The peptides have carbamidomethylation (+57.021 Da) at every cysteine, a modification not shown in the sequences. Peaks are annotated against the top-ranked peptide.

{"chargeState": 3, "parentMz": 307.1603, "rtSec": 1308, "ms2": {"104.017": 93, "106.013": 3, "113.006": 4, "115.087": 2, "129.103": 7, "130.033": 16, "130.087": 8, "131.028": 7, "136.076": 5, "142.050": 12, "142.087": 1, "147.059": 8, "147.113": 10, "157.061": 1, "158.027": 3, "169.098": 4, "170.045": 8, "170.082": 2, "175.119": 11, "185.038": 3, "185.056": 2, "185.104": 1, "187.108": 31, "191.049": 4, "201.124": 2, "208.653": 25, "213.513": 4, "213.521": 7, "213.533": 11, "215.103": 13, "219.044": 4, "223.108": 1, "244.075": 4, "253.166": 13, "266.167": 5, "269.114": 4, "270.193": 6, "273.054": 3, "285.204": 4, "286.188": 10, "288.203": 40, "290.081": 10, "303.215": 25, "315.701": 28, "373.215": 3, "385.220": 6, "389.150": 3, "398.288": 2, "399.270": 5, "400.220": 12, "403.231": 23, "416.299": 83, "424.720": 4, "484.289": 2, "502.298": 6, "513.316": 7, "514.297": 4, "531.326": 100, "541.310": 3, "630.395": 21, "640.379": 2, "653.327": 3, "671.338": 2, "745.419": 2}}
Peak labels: 147.113 y1 +K; 303.215 y2 +R; 416.299 y3 +I; 208.653 y3^2; 531.326 y4 +D; 266.167 y4^2; 389.150 b3 +CDI; 129.103 y1-H2O; 130.087 y1-NH3; 285.204 y2-H2O; 286.188 y2-NH3; 398.288 y3-H2O; 399.270 y3-NH3; 513.316 y4-H2O; 514.297 y4-NH3; 385.220 DIR internal
Best candidate: CDIDIRK
Estimated probability: 65%
Other possibilities: other, 35%

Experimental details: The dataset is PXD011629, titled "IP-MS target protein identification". Conditions of this sample: material: SDS-PAGE gel band of immunoprecipitate; treatment: immunoprecipitation with monoclonal antibody; extract: antibody pull-down, in-gel digest. The digesting enzyme was trypsin. Ion dissociation was performed by HCD.